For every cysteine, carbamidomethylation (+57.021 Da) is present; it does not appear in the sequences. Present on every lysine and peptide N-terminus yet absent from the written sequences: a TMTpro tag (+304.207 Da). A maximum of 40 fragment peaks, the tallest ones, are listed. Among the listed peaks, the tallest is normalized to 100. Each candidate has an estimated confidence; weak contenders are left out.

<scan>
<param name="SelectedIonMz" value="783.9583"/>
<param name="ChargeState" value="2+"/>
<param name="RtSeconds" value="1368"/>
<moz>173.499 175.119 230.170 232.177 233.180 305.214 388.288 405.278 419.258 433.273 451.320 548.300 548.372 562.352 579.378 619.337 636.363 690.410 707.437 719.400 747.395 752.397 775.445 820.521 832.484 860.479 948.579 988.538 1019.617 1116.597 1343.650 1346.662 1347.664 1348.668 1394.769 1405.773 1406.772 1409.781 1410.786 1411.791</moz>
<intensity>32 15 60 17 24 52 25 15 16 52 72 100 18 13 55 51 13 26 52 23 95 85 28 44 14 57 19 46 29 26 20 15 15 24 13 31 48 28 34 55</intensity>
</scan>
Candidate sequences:
1. QDAQLQQK 99%
Modified residues: only the fixed ones
Chemical formula: C55[13C]14H117N15[15N]4O21
Calculated monoisotopic mass: 1565.9023 Da
Bond coverage: 7 of 7
From protein: Golgin B1 (Golgb1, G3V6A8)
Residues: 70-77
Organism: Rattus norvegicus
Observed mass: 1565.902 Da
Residues whose order the peaks leave open: none
Matched peaks:
* 451.32 = y1
* 579.38 = y2
* 707.44 = y3
* 820.52 = y4
* 948.58 = y5
* 1019.62 = y6
* 433.27 = b1
* 548.30 = b2
* 619.34 = b3
* 747.40 = b4
* 860.48 = b5
* 988.54 = b6
* 1116.60 = b7
* 562.35 = y2-NH3
* 690.41 = y3-NH3
* 405.28 = a1
* 719.40 = a4
* 832.48 = a5
* 775.45 = precursor-NH3^2
* 305.21 = tag ion

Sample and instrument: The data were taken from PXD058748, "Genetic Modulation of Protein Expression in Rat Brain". Origin (species): Rattus norvegicus. Experimental condition: material: whole brain. Proteins were subjected to digestion with trypsin. Instrument and fragmentation method: Orbitrap Fusion, HCD.